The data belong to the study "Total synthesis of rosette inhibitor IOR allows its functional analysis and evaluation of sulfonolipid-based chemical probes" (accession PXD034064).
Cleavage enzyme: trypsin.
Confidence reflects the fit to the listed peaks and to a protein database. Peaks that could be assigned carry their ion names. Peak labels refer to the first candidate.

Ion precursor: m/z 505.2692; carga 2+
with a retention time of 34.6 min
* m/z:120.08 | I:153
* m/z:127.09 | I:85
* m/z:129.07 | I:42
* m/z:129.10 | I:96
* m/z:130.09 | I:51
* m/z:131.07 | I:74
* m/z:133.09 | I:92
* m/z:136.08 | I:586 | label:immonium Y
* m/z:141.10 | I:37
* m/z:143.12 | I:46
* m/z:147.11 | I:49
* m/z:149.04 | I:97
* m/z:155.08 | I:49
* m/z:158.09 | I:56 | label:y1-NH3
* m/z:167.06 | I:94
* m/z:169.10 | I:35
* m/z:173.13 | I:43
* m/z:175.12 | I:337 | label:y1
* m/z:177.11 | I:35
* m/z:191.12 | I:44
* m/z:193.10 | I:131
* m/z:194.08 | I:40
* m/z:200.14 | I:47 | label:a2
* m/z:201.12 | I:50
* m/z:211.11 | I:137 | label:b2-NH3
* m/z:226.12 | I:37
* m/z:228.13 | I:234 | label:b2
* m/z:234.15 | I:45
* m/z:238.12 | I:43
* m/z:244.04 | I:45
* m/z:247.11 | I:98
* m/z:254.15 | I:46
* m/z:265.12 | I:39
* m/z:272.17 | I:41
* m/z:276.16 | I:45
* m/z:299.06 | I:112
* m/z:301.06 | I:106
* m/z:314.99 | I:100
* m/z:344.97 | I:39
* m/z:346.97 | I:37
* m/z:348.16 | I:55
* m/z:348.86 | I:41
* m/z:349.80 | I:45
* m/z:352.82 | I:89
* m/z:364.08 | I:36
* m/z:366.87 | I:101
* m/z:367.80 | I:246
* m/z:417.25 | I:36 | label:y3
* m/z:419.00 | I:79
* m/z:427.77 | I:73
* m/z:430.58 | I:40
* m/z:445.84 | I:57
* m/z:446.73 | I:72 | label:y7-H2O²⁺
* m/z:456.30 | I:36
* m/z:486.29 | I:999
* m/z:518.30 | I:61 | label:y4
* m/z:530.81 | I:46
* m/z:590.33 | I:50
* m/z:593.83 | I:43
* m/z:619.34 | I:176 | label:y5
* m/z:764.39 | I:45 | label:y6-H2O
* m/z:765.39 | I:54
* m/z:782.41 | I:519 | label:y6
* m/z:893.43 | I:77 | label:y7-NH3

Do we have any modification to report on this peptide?
No modification to report.

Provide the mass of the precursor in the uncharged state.
Applying (m/z − 1.00728) × 2 yields 1008.524 Da.

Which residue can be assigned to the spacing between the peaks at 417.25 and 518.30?
Peak-to-peak difference 101.05; matches threonine (T), residue mass 101.05.

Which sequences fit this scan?
VQYTTLER [confident, 99%]

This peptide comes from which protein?
Tripeptidyl-peptidase 2 (PTSG_10288, F2UQV8, Salpingoeca rosetta), residues 785 to 792.

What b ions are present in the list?
b2.

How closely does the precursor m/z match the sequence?
A theoretical m/z of 505.2693 puts the error at -0.2 ppm.